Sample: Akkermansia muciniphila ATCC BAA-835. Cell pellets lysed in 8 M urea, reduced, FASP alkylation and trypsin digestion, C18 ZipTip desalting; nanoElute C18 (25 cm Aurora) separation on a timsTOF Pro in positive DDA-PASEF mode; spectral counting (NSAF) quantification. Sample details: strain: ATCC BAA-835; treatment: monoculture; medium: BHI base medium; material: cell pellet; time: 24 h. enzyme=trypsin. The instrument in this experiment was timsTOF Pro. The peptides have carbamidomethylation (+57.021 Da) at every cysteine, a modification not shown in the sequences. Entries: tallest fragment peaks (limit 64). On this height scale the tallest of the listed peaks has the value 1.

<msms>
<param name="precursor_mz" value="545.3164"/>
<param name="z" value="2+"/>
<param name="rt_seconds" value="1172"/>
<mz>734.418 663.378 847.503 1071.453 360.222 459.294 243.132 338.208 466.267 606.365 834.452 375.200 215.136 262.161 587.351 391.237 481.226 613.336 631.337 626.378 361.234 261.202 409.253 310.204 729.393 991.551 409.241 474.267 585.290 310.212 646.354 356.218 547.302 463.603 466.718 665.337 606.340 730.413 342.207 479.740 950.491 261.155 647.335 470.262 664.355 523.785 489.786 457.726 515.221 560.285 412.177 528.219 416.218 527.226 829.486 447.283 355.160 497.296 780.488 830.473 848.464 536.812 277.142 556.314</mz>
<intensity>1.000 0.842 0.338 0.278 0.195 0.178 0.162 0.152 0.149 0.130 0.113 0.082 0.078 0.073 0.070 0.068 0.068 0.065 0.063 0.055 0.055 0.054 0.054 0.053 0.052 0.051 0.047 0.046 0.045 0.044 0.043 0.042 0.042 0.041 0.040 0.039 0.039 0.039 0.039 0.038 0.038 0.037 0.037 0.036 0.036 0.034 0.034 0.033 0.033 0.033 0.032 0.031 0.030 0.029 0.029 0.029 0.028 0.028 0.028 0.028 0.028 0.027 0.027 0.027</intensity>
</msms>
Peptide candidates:
1) ELLAGFVVNK 99%
Backbone bonds with an ion: 7 of 9; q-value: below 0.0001; Source protein: Cobyric acid synthase (cobQ, B2UM57); Protein positions: 554-563; Neutral mass: 1088.618 Da
What each peak is:
215.136	a2
243.132	b2
261.155	y2
338.208	b3-18
356.218	b3
360.222	y3
375.200	int. AGFV
409.241	b4-18
459.294	y4
466.267	b5-18
536.812	precursor-17(2+)
606.365	y5
613.336	b6-18
631.337	b6
646.354	y6-17
663.378	y6
730.413	b7
734.418	y7
829.486	b8
830.473	y8-17
847.503	y8